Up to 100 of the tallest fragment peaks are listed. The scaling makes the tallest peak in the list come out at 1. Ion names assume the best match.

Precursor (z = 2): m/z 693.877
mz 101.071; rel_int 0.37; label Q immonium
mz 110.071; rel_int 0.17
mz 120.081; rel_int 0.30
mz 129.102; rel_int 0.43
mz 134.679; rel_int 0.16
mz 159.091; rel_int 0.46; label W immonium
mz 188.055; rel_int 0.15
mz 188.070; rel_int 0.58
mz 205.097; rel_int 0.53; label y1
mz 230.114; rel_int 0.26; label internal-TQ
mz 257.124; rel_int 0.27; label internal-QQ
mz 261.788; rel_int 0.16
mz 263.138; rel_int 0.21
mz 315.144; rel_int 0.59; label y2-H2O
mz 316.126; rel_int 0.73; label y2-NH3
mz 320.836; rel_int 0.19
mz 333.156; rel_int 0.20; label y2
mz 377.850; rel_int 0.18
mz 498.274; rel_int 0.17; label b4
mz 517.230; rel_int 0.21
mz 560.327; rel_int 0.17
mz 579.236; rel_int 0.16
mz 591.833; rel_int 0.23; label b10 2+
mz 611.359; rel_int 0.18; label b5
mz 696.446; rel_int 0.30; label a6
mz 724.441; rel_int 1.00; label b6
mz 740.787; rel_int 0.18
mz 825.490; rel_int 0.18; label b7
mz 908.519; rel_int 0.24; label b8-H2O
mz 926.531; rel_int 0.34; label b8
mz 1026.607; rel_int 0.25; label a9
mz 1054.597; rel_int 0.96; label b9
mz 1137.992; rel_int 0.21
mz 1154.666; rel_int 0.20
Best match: INNRLITTQQW (confidence 99%)
Modifications: none
Theoretical neutral mass: 1385.7415 Da
Matched intensity: 67%
Backbone bonds with an ion: 7 of 10
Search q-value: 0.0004
Protein: ATP synthase F(0) complex subunit a (MT-ATP6, P00846)
Taxon: Homo sapiens
Precursor neutral mass: 1385.739 Da
Order not fixed by the main ion series: I1-R4

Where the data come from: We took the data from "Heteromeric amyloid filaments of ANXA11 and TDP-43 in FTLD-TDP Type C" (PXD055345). Source species: Homo sapiens. Conditions of this sample: material: prefrontal cortex, sarkosyl-insoluble filament extract; clinical group: FTLD-TDP type C; extract: sarkosyl-insoluble, chymotrypsin digest; fraction: 5. Proteolytic enzyme: chymotrypsin. Tandem mass spectra were obtained on Q Exactive Plus by means of HCD fragmentation.